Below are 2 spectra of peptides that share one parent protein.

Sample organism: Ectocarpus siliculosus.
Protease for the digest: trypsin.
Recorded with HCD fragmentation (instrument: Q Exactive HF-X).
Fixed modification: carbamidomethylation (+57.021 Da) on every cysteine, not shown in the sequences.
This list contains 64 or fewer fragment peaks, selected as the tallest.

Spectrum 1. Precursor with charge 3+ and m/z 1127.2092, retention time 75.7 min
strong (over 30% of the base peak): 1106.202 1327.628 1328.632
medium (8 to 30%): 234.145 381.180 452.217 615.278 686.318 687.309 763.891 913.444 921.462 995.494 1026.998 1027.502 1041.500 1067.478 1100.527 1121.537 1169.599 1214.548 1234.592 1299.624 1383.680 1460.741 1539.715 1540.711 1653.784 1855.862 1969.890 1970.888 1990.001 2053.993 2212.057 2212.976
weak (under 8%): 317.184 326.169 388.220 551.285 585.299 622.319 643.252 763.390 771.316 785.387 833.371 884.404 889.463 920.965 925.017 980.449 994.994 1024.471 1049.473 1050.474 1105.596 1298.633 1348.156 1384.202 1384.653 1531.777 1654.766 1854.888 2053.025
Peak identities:
ion	m/z
y2 +SK	234.145
y3 +M(+15.99)	381.180
y4 +A	452.217
y5 +Y	615.278
y6 +A	686.318
y7 +V	785.387
y8 +Q	913.444
y9 +Q	1041.500
y10 +K	1169.599
y10++	585.299
y13++ +DQI	763.390
y16++ +LSD	920.965
y18++ +PD	1026.998
b7	833.371
b8 +F	980.449
b9 +S	1067.478
b10 +F	1214.548
b11 +L	1327.628
b13 +PD	1539.715
b17	1969.890
b18++ +Q	1049.473
y3-CH4SO	317.184
y4-CH4SO	388.220
y5-CH4SO	551.285
y6-CH4SO	622.319
y9-NH3	1024.471
y10-CH4SO	1105.596
y18-CH4SO++	994.994
precursor-NH3+++	1121.537
internal LPD	326.169
y13++ iso1	763.891
y16++ iso1	921.462
y18-CH4SO++ iso1	995.494
y18++ iso1	1027.502
b11 iso1	1328.632
b13 iso1	1540.711
b17 iso1	1970.888
Possible sequences: {"MRVTQGCFSFLPDLSDDQIKQQVAYAM(+15.99)SK": "confident, 99%"}

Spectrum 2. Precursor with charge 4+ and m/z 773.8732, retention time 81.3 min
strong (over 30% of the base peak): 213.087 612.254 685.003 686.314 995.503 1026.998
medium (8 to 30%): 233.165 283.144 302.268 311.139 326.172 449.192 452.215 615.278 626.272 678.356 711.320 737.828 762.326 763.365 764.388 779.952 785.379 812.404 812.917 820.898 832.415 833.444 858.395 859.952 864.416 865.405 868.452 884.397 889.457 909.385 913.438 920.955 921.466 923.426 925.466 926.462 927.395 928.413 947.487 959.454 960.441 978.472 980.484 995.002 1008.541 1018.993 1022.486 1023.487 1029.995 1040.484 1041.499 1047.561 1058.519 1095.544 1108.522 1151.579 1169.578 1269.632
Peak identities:
ion	m/z
y4	452.215
y5 +Y	615.278
y6 +A	686.314
y7 +V	785.379
y8 +Q	913.438
y9 +Q	1041.499
y10 +K	1169.578
y14++	820.898
y15++ +S	864.416
y16++ +L	920.955
y17++ +D	978.472
y18++ +P	1026.998
y18+++	685.003
b8	927.395
b9 +L	1040.484
y9-H2O	1023.487
y10-H2O	1151.579
y15-CH4SO++	832.415
y18-CH4SO++	995.002
b7-H2O	762.326
b8-H2O	909.385
b9-H2O	1022.486
internal LPD	326.172
y18-CH4SO++ iso1	995.503
Possible sequences: {"VTQGCFSFLPDLSDDQIKQQVAYAM(+15.99)SK": "confident, 98%"}

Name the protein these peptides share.
Multifunctional fusion protein (rbcS, D1J7D7).

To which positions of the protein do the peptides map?
MRVTQGCFSFLPDLSDDQIKQQVAYAMSK (1-29), VTQGCFSFLPDLSDDQIKQQVAYAMSK (3-29).

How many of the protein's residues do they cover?
Residues covered: 29; residues in the protein: 139; coverage: 21%.